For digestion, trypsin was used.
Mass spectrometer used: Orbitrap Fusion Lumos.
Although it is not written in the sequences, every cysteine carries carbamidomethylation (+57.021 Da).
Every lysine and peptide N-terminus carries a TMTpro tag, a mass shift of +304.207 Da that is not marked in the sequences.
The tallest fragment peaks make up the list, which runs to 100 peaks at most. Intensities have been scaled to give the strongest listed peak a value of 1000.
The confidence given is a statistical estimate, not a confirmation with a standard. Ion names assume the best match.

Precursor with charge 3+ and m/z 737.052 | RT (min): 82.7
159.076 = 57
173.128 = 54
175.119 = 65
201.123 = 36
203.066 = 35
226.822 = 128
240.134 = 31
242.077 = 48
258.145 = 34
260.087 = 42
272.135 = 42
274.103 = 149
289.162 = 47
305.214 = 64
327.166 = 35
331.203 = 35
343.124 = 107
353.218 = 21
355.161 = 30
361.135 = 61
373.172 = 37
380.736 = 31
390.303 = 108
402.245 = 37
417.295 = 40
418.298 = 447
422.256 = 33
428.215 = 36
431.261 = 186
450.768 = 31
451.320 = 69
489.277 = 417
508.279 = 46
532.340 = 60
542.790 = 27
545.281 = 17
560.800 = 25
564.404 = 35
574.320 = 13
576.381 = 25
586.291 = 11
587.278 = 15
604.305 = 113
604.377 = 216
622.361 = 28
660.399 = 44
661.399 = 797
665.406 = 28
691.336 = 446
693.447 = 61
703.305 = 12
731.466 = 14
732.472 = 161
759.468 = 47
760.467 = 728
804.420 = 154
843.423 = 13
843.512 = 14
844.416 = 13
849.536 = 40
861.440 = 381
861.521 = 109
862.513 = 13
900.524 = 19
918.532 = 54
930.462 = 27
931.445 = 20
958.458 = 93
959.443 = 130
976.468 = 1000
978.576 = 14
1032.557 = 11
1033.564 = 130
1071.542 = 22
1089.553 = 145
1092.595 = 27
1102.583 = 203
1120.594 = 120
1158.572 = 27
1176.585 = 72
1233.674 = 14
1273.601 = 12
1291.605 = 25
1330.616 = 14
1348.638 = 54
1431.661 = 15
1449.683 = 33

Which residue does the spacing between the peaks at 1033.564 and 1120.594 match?
The separation is 87.030, consistent with serine (S) at residue mass 87.032.

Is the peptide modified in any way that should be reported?
The answer is yes: deamidation on N10.

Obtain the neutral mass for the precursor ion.
2208.134 Da, i.e. (m/z − 1.00728) × 3.

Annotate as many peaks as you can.
175.119 (y1) | 289.162 (y2) | 402.245 (y3) | 489.277 (y4) | 604.305 (y5) | 691.336 (y6) | 804.420 (y7) | 861.440 (y8) | 976.468 (y9) | 1089.553 (y10) | 545.281 (y10^2+) | 1176.585 (y11) | 1291.605 (y12) | 1348.638 (y13) | 1449.683 (y14) | 418.298 (b1) | 604.377 (b2) | 661.399 (b3) | 760.467 (b4) | 861.521 (b5) | 918.532 (b6) | 1033.564 (b7) | 1120.594 (b8) | 1233.674 (b9) | 272.135 (y2-NH3) | 586.291 (y5-H2O) | 587.278 (y5-NH3) | 843.423 (y8-H2O) | 844.416 (y8-NH3) | 958.458 (y9-H2O) | 959.443 (y9-NH3) | 1071.542 (y10-H2O) | 1158.572 (y11-H2O) | 1273.601 (y12-H2O) | 1330.616 (y13-H2O) | 1431.661 (y14-H2O) | 843.512 (b5-H2O) | 900.524 (b6-H2O) | 1102.583 (b8-H2O) | 390.303 (a1) | 576.381 (a2) | 732.472 (a4) | 1092.595 (a8) | 159.076 (internal-TG) | 173.128 (internal-VT-CO) | 201.123 (internal-VT) | 203.066 (internal-DS) | 240.134 (internal-GVT-H2O) | 242.077 (internal-GDS-H2O) | 258.145 (internal-GVT) | 260.087 (internal-GDS) | 274.103 (internal-TGD) | 361.135 (internal-TGDS) | 373.172 (internal-VTGD) | 305.214 (intact tag)

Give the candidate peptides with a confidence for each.
1. IWGVTGDSLN(+0.98)GLSDSLNR (99%)

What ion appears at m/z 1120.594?
You are looking at b8 at m/z 1120.594, which corresponds to the first 8 residues (IWGVTGDS), charge 1+.

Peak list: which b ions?
b1, b2, b3, b4, b5, b6, b7, b8 and b9.

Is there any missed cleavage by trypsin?
None were missed.